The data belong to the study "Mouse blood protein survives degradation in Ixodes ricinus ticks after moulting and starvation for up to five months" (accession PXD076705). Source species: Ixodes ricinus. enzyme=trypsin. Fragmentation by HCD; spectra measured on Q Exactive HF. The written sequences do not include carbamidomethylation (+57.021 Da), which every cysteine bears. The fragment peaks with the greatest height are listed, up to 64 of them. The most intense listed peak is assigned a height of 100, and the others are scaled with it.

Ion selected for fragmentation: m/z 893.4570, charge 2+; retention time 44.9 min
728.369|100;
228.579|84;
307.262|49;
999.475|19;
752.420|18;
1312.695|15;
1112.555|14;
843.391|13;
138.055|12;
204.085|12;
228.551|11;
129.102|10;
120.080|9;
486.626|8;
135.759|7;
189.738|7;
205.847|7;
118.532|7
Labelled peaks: y7 at 728.37, y8 at 843.39, y10 at 999.48, y11 at 1112.56, y13 at 1312.70
Best match: ETSGVSLLGVDPGPSTNR
Confidence in the match: 0.90
Chemical formula: C74H124N22O29 | Calculated mass: 1784.8905 Da | Mass error: +5.0 ppm | Explained intensity: 40% | Backbone bonds with an ion: 5 of 17 | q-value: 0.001 | Neutral mass: 1784.899 Da | Order taken from the database: E1-V5, S6-L7, G9-V10, P12-R18